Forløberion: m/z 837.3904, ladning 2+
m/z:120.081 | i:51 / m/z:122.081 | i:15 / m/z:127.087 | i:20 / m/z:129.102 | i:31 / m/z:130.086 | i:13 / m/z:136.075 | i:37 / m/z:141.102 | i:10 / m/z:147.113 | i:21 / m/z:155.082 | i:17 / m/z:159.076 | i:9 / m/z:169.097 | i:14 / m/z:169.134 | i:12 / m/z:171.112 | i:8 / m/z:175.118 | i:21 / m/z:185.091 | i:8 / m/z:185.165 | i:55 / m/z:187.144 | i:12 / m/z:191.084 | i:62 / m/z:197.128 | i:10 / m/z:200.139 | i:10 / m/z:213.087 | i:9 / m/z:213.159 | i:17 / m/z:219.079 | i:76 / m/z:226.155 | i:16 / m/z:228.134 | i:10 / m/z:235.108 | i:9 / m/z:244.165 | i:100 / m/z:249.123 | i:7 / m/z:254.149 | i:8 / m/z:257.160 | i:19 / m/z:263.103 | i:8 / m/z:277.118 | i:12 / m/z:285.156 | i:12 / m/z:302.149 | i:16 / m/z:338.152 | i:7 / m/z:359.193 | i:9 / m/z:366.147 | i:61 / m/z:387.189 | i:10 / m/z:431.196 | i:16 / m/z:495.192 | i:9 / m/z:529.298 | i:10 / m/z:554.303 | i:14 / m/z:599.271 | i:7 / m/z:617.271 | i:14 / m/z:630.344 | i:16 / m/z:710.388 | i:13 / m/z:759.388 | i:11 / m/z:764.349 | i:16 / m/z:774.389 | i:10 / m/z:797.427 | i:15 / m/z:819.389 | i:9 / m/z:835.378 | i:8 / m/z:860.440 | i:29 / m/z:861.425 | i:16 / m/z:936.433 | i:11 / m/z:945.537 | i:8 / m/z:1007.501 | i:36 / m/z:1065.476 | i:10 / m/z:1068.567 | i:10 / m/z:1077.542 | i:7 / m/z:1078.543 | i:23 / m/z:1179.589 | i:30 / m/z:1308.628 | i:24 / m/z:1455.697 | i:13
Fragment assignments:
147.113 → y1
244.165 → y2
359.193 → y3
529.298 → y5
630.344 → y6
759.388 → y7
1078.543 → y10
1179.589 → y11
1308.628 → y12
1455.697 → y13
219.079 → b2
366.147 → b3
495.192 → b4
129.102 → y1-H2O
130.086 → y1-NH3
226.155 → y2-H2O
155.082 → b2-CH4SO
302.149 → b3-CH4SO
191.084 → a2
338.152 → a3
159.076 → internal TG
171.112 → internal GL
185.091 → internal DP-CO
213.087 → internal DP
249.123 → internal TF
277.118 → internal FE
387.189 → internal TGLD
120.081 → imm F
First choice: M(+15.99)AFETTFAETGLDPK, near certain
PTMs: oxidation on M1 | Calculated mass: 1672.7654 Da | Backbone bonds with an ion: 10 of 14 | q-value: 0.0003 | Source protein: Transglutaminase-like domain-containing protein (PANT1444_LOCUS22086, A0A7S0NGR1) | Protein positions: 135-149 | Precursor neutral mass: 1672.766 Da

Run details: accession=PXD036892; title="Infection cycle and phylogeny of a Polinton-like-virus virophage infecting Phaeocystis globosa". The study isolates and characterises a virophage (PgVV-14T) that co-infects the alga Phaeocystis globosa together with the giant virus PgV-14T. Proteomics was done on purified viral particles, a virophage-only lysate, and infected versus control cells at early, middle and late infection (4, 6 and 8 h). The sample: method: Q Exactive HF. Proteins were digested with trypsin. The data were collected using HCD fragmentation.